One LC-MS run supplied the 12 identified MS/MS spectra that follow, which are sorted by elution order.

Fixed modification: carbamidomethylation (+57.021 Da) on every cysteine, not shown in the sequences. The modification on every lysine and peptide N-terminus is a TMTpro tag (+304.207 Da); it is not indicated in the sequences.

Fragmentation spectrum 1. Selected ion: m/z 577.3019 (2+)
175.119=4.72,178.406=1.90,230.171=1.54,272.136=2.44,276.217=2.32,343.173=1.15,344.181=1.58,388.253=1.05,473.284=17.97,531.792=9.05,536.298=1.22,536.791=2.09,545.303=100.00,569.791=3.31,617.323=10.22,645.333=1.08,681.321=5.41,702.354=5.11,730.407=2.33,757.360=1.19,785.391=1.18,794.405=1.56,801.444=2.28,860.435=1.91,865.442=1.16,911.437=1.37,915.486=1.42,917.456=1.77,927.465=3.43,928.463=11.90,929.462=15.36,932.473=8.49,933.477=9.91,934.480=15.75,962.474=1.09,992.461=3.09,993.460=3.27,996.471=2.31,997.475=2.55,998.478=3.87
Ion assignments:
y1 +R	175.119
y4 +IAN	473.284
y6 +GD	645.333
y7 +G	702.354
b4	681.321
b5 +I	794.405
b6 +A	865.442
y2-NH3	272.136
y3-NH3	343.173
b4-CH4SO	617.323
b5-CH4SO	730.407
b6-CH4SO	801.444
b7-CH4SO	915.486
precursor-CH4SO²⁺	545.303
Proposed peptide: M(+15.99)GGDIANR
Confidence: very strong, 99%
Lower-ranked matches: none in contention
Elemental formula: C40[13C]7H81N13[15N]2O16S
Protein's organism: Homo sapiens

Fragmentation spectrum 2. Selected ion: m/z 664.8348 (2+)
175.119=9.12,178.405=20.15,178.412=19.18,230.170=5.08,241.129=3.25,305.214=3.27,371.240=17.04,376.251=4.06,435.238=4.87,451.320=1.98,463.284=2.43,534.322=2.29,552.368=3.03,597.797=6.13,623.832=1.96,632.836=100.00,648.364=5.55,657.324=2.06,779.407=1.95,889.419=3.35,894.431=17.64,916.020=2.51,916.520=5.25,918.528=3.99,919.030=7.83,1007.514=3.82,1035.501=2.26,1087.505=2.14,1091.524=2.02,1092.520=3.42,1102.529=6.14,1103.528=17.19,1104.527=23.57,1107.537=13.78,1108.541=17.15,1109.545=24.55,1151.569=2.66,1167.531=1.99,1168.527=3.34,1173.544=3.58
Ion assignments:
y1 +R	175.119
y3 +LM(+15.99)	435.238
b1 +A	376.251
b2 +S	463.284
b3 +A	534.322
b4 +N	648.364
b5 +M	779.407
b6 +D	894.431
b7 +L	1007.514
y3-CH4SO	371.240
y8-CH4SO	889.419
precursor-CH4SO²⁺	632.836
intact tag	305.214
Proposed peptide: ASANMDLM(+15.99)R
Confidence: strong, 90%
Lower-ranked matches: none in contention
Elemental formula: C47[13C]7H94N14[15N]2O18S2
Protein's organism: Homo sapiens

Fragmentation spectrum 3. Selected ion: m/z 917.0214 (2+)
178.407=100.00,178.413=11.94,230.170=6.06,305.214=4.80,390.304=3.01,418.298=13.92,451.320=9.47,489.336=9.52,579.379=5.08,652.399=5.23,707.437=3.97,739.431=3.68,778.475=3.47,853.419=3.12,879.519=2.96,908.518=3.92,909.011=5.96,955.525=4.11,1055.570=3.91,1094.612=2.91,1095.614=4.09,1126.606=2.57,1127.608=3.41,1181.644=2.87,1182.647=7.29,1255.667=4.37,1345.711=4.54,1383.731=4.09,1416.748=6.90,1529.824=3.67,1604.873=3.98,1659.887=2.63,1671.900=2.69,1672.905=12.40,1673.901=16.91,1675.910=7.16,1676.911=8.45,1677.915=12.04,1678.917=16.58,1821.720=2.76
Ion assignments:
y1 +K	451.320
y2 +Q	579.379
y3 +Q	707.437
y4 +A	778.475
y5 +T	879.519
y7 +SQ	1094.612
y8 +S	1181.644
b1 +L	418.298
b2 +A	489.336
b3 +Y	652.399
b4 +S	739.431
b7 +SQT	1055.570
b8 +A	1126.606
a1	390.304
intact tag	305.214
b8 M+1	1127.608
Proposed peptide: LAYSSQTAQQK
Confidence: very strong, 99%
Lower-ranked matches: none in contention
Elemental formula: C68[13C]14H135N17[15N]4O25
Protein's organism: Homo sapiens

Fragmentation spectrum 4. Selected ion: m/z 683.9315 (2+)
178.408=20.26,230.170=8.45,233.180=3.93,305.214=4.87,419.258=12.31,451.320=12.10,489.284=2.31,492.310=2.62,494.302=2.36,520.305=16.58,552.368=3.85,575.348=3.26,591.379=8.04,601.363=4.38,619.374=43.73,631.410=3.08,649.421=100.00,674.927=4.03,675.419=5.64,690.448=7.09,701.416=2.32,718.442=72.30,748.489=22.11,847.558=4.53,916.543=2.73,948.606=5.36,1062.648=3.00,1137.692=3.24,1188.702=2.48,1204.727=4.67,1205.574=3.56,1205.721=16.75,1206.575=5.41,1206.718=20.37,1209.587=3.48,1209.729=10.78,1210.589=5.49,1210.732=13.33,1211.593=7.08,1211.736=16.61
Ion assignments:
y1 +K	451.320
y2 +T	552.368
y3 +P	649.421
y4 +V	748.489
y5 +V	847.558
y6 +T	948.606
b1 +N	419.258
b2 +T	520.305
b3 +V	619.374
b4 +V	718.442
b6 +PT	916.543
y3-H2O	631.410
b3-H2O	601.363
b4-NH3	701.416
a2	492.310
a3	591.379
a4	690.448
precursor-H2O²⁺	674.927
precursor-NH3²⁺	675.419
intact tag	305.214
Proposed peptide: NTVVPTK
Confidence: very strong, 99%
Lower-ranked matches: none in contention
Elemental formula: C49[13C]14H109N11[15N]4O17
Protein's organism: Homo sapiens

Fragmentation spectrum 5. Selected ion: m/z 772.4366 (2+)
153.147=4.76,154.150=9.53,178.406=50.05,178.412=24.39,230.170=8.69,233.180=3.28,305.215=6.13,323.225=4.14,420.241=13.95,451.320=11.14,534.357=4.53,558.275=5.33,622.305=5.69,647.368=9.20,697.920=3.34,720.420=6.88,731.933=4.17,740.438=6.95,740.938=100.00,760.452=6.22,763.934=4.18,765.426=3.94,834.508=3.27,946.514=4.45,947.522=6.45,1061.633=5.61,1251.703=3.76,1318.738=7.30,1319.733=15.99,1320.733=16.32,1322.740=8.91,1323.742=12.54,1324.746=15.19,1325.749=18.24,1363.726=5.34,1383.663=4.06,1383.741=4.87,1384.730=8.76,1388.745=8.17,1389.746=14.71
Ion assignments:
y1 +K	451.320
b1 +D	420.241
b3 +LN	647.368
b4 +L	760.452
b6 +GE	946.514
y2-CH4SO	534.357
y4-CH4SO	720.420
precursor-CH4SO²⁺	740.438
intact tag	305.215
Proposed peptide: DLNLGEM(+15.99)K
Confidence: strong, 90%
Lower-ranked matches: none in contention
Elemental formula: C54[13C]14H116N12[15N]4O21S
Protein's organism: Homo sapiens

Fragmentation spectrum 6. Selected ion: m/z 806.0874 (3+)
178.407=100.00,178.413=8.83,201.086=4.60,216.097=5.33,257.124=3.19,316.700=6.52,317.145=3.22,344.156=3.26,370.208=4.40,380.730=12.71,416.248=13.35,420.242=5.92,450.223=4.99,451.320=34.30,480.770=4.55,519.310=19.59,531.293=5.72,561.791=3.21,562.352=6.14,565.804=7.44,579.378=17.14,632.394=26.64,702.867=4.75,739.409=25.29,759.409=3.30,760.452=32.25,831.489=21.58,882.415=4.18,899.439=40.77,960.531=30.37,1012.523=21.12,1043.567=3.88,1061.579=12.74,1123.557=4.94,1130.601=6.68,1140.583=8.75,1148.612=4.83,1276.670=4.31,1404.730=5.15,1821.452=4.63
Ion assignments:
y1 +K	451.320
y2 +Q	579.378
y3 +C	739.409
y3²⁺	370.208
y4 +C	899.439
y4²⁺	450.223
y5 +L	1012.523
y6 +Q	1140.583
b1 +D	420.242
b2 +V	519.310
b3 +L	632.394
b4 +Q	760.452
b5 +A	831.489
b6 +E	960.531
b7 +T	1061.579
b8 +S	1148.612
b9 +Q	1276.670
b10 +Q	1404.730
y2-NH3	562.352
y4-NH3	882.415
y6-NH3	1123.557
b7-H2O	1043.567
b8-H2O	1130.601
int. AE	201.086
int. SQ	216.097
int. QQ	257.124
int. TSQ	317.145
int. SQQ	344.156
Proposed peptide: DVLQAETSQQLCCQK
Confidence: very strong, 99%
Lower-ranked matches: none in contention
Elemental formula: C88[13C]14H172N24[15N]4O34S2
Protein's organism: Homo sapiens

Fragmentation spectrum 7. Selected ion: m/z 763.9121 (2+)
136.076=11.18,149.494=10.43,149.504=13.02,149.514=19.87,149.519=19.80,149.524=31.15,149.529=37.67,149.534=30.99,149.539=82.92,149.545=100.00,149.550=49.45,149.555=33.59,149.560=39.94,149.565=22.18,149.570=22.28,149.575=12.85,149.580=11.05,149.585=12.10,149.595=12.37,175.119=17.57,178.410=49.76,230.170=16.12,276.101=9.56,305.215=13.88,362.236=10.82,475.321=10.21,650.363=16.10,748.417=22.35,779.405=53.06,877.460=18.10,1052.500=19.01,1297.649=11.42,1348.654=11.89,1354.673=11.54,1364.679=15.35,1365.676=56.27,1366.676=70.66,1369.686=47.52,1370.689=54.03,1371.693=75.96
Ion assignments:
y1 +R	175.119
y5	650.363
y6 +E	779.405
y9 +GTD	1052.500
b1 +G	362.236
b2 +I	475.321
b5 +GTD	748.417
b6 +E	877.460
intact tag	305.215
Proposed peptide: GIGTDEFTLNR
Confidence: strong, 90%
Lower-ranked matches: none in contention
Elemental formula: C60[13C]7H108N16[15N]2O22
Protein's organism: Homo sapiens

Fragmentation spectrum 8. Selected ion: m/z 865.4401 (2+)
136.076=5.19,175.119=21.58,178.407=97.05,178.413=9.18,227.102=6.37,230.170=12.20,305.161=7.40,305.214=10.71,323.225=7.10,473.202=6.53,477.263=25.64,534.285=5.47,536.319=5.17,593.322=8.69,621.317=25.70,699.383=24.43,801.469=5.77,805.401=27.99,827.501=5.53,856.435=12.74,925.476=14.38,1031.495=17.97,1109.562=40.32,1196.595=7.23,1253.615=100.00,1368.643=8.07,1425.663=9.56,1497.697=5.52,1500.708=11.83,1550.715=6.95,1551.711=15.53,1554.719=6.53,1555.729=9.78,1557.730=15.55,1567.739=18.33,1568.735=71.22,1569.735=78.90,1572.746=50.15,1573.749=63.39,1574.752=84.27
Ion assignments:
y1 +R	175.119
y4 +TLF	536.319
y5 +Y	699.383
y7 +PE	925.476
y9 +PS	1109.562
y10 +S	1196.595
y11 +G	1253.615
y12 +D	1368.643
b2 +GD	477.263
b3 +G	534.285
b4 +S	621.317
b6 +PS	805.401
b8 +PE	1031.495
y2-NH3	305.161
a4	593.322
precursor-H2O²⁺	856.435
imm(Y)	136.076
intact tag	305.214
Proposed peptide: GDGSPSPEYTLFR
Confidence: very strong, 99%
Lower-ranked matches: none in contention
Elemental formula: C71[13C]7H117N17[15N]2O25
Protein's organism: Homo sapiens

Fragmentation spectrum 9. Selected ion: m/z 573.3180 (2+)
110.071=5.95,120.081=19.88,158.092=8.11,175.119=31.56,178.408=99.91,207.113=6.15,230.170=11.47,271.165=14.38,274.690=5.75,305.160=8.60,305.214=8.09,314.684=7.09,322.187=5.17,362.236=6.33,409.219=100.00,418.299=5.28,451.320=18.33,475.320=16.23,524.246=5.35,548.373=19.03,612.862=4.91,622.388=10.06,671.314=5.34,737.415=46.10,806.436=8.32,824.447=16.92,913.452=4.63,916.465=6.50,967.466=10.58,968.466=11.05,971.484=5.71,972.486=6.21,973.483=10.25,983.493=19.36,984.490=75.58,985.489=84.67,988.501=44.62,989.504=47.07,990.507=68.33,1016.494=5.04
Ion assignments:
y1 +R	175.119
y2 +F	322.187
y3 +S	409.219
y4 +D	524.246
y5 +F	671.314
b1 +G	362.236
b2 +L	475.320
b3 +F	622.388
b4 +D	737.415
b5 +S	824.447
y1-NH3	158.092
y2-NH3	305.160
b5-H2O	806.436
imm(F)	120.081
intact tag	305.214
Proposed peptide: GLFDSFR
Confidence: very strong, 99%
Lower-ranked matches: none in contention
Elemental formula: C47[13C]7H81N11[15N]2O14

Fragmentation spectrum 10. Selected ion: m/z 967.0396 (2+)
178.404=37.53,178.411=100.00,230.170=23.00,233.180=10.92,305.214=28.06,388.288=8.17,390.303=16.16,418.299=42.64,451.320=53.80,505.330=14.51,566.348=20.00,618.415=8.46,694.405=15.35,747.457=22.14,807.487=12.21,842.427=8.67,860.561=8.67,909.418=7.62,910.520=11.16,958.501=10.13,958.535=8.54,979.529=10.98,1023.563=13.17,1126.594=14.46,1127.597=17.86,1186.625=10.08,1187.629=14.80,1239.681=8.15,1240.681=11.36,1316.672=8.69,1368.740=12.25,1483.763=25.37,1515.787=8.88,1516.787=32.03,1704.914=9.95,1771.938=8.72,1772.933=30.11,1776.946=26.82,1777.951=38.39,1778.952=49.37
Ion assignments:
y1 +K	451.320
y2 +D	566.348
y3 +Q	694.405
y4 +L	807.487
y6 +SE	1023.563
y7 +Y	1186.625
y10 +SLE	1515.787
b1 +I	418.299
b2 +S	505.330
b3 +L	618.415
b4 +E	747.457
b5 +Y	910.520
b7 +SE	1126.594
b8 +L	1239.681
a1	390.303
precursor-NH3²⁺	958.535
intact tag	305.214
b7 M+1	1127.597
y7 M+1	1187.629
b8 M+1	1240.681
Proposed peptide: ISLEYSELQDK
Confidence: very strong, 99%
Lower-ranked matches: none in contention
Elemental formula: C74[13C]14H143N15[15N]4O28
Protein's organism: Homo sapiens

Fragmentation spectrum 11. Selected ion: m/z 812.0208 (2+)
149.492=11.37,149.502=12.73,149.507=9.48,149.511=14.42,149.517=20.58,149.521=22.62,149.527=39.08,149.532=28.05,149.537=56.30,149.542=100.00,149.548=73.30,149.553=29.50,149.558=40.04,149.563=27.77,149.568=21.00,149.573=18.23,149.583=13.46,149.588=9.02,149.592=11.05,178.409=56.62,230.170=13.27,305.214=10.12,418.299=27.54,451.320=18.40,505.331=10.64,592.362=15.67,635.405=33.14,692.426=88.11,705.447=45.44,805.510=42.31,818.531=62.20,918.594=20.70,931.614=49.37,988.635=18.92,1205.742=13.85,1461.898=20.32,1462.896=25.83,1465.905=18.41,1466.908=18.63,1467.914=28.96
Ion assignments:
y1 +K	451.320
y3 +PS	635.405
y4 +G	692.426
y5 +I	805.510
y6 +I	918.594
y9 +SSL	1205.742
b1 +L	418.299
b2 +S	505.331
b3 +S	592.362
b4 +L	705.447
b5 +I	818.531
b6 +I	931.614
b7 +G	988.635
intact tag	305.214
Proposed peptide: LSSLIIGPSK
Confidence: very strong, 99%
Lower-ranked matches: none in contention
Elemental formula: C62[13C]14H133N13[15N]4O20
Protein's organism: Homo sapiens

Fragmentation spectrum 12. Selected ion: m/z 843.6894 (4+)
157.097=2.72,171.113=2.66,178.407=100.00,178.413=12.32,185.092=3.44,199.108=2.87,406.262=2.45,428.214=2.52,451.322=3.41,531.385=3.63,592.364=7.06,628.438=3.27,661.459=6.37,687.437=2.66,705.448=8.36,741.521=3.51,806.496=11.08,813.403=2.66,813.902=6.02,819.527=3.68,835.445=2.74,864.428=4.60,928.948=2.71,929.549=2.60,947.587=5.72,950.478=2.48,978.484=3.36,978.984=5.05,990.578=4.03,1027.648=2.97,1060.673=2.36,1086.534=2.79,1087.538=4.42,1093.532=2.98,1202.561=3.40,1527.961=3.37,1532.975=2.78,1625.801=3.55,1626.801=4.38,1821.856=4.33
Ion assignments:
y9	1086.534
y14	1625.801
y14²⁺	813.403
b1 +T	406.262
b3 +VS	592.364
b4 +L	705.448
b5 +T	806.496
b7 +PS	990.578
b4-H2O	687.437
y14 M+1	1626.801
Proposed peptide: TVSLTPSPTTQVETPDLVDHDNTSPLFR
Confidence: strong, 90%
Lower-ranked matches: none in contention
Elemental formula: C141[13C]7H236N36[15N]2O51
Protein's organism: Homo sapiens

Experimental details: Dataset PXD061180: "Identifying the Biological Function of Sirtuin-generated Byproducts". Taxon: Homo sapiens. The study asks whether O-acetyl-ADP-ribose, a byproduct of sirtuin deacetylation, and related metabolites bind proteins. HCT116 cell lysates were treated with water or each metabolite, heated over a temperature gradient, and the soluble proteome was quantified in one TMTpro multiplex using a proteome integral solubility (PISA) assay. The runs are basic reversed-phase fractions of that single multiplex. Recorded for this sample: strain: HCT116; material: cell lysate; extract: soluble fraction after 48-58 °C heat gradient; multiplexed treatments: water control, O-acetyl-ADP-ribose, ADP-ribose, nicotinamide, NAD, AMP (1 mM each). The digesting enzyme was trypsin. Measured on Orbitrap Fusion Lumos (HCD).